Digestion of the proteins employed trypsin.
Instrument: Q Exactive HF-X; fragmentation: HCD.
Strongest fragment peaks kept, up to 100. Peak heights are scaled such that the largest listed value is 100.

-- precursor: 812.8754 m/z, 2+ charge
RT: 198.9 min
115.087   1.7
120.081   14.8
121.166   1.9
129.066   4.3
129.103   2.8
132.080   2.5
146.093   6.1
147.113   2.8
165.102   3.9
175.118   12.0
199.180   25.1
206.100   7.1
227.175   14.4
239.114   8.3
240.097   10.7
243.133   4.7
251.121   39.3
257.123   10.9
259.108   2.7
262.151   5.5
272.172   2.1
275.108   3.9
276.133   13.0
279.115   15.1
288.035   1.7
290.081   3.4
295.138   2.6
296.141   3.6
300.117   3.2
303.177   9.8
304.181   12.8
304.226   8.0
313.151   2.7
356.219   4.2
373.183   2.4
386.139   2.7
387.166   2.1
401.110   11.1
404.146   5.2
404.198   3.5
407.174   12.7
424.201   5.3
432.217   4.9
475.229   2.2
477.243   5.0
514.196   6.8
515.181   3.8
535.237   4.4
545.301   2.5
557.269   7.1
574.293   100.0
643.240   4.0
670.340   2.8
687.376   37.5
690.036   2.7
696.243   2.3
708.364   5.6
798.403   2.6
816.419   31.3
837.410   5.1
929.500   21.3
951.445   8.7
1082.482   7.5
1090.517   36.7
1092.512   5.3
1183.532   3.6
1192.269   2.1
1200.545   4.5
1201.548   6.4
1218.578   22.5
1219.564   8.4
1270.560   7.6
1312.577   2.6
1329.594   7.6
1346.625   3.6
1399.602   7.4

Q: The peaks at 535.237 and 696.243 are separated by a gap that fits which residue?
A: The step is 161.006; cysteine (C) with carboxymethylation has residue mass 161.015 and matches it.

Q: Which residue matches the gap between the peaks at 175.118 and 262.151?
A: Observed difference: 87.033. Matching residue: serine (S). Residue mass: 87.032.

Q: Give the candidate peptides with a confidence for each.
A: MFQQC[+58.0055]LELPSQSR, 99%

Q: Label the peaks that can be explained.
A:
y1: 175.118
y2: 262.151
y4: 477.243
y5: 574.293
y6: 687.376
y7: 816.419
y8: 929.500
y9: 1090.517
y10: 1218.578
y11: 1346.625
b2: 279.115
b3: 407.174
b4: 535.237
b5: 696.243
y3-17: 373.183
y5-17: 557.269
y7-18: 798.403
y10-17: 1201.548
y11-17: 1329.594
a2: 251.121
int LE: 243.133
int QQ: 257.123
int C[+58.0055]L: 275.108
int FQ: 276.133
int QC[+58.0055]: 290.081
int PSQ-18: 295.138
int PSQ: 313.151
int LEL: 356.219
int C[+58.0055]LE-18: 386.139
int C[+58.0055]LE: 404.146
Imm-F: 120.081